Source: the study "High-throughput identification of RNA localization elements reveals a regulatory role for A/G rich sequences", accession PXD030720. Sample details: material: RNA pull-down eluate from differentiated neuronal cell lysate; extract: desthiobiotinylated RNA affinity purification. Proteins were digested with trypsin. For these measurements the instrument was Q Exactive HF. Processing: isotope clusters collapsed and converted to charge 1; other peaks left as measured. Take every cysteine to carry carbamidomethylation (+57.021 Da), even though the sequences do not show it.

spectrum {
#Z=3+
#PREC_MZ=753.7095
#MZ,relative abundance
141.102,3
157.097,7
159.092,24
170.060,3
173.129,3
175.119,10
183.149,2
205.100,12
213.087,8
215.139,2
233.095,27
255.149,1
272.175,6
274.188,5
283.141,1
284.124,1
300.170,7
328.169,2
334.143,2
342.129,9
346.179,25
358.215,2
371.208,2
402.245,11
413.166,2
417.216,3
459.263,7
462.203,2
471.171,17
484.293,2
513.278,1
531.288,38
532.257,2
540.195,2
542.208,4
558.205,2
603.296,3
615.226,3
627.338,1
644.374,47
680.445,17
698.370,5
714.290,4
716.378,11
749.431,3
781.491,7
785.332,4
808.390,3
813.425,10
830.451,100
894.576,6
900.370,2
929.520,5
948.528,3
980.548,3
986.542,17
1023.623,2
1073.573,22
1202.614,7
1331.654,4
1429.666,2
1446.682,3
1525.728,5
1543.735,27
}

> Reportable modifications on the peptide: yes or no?
The answer is no.

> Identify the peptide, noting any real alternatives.
TMILWAPDEESGVWLEQVR (99%)

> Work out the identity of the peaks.
- y1, 175.12
- y2, 274.19
- y3, 402.25
- y4, 531.29
- y5, 644.37
- y6, 830.45
- y7, 929.52
- y8, 986.54
- y9, 1073.57
- y10, 1202.61
- y11, 1331.65
- y12, 1446.68
- y13, 1543.74
- b2, 233.10
- b3, 346.18
- b4, 459.26
- b6, 716.38
- b7, 813.43
- b13, 1429.67
- y4-18, 513.28
- y13-18, 1525.73
- b3-18, 328.17
- b6-18, 698.37
- a2, 205.10
- internal GV, 157.10
- internal PD, 213.09
- internal LW-28, 272.18
- internal APD, 284.12
- internal LW, 300.17
- internal PDE, 342.13
- internal MIL, 358.22
- internal LWA, 371.21
- internal APDE, 413.17
- internal PDEE, 471.17
- internal ILWA, 484.29
- internal PDEES, 558.21
- internal PDEESG, 615.23
- immonium W, 159.09

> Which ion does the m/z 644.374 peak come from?
At m/z 644.374 the ion is y5, which denotes the last 5 residues (LEQVR), charge 1+.